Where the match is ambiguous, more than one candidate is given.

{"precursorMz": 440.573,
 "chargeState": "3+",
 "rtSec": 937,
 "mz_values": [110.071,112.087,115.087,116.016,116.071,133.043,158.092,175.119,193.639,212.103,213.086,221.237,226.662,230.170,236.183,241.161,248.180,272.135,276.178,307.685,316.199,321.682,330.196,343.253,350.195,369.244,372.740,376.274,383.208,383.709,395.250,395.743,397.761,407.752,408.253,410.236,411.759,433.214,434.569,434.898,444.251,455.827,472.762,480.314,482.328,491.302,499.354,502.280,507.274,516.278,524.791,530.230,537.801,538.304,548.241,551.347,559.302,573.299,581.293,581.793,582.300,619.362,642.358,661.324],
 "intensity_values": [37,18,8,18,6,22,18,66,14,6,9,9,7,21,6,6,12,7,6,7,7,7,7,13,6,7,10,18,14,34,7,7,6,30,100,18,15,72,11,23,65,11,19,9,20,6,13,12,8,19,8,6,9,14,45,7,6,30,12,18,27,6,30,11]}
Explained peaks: y1 +R 175.119 | y4 +GSN 433.214 | y5 +D 548.241 | y6 +L 661.324 | b1++ +[TMT6plex]-R 193.639 | b2 +L 499.354 | b3++ +C[Carbamidomethyl] 330.196 | b5++ +LD 444.251 | b6++ +G 472.762 | b7++ +S 516.278 | b8++ +N 573.299 | y1-NH3 158.092 | y2-NH3 272.135 | y5-H2O 530.230 | b2-NH3 482.328 | b3-NH3 642.358 | b3-NH3++ 321.682 | b7-H2O++ 507.274 | p-H2O+++ 434.569 | p-NH3+++ 434.898 | imm R-NH3 112.087 | imm C(cam) 133.043 | tag ion 230.170
Assignment: [TMT6plex]-RLC[Carbamidomethyl]LDGSNR
Chance of being right: 99%
Modifications: a TMT 6/10/11-plex tag on the N-terminus and carbamidomethylation on C3
Chemical formula: C50[13C]4H95N18[15N]O17S
Explained intensity: 49%
Backbone bonds with an ion: 8 of 8
Neutral mass: 1318.697 Da
Order not fixed by the main ion series: none

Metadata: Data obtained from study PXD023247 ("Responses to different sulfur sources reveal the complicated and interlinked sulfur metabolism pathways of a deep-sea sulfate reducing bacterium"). The analysed material came from Oceanidesulfovibrio marinus. The sample: run type: fraction series; strain: CS1; material: cells. The proteins had been digested by trypsin. The measurements used Q Exactive Plus as the mass spectrometer and HCD for fragmentation.